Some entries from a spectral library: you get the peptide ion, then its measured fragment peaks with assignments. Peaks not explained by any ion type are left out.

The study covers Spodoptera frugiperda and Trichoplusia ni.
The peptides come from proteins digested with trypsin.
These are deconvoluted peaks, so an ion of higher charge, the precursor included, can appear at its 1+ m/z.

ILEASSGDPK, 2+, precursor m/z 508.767
129.10:0.209 [y1-H2O]  147.11:0.058 [y1]
199.18:1.000 [a2]  226.16:0.094 [y2-H2O]
227.18:0.367 [b2]  244.17:0.966 [y2]
503.25:0.082 [y5]  590.28:0.107 [y6]
661.32:0.514 [y7]  772.36:0.092 [y8-H2O]
790.36:0.937 [y8]  903.45:0.243 [y9]
Est. probability: 0.99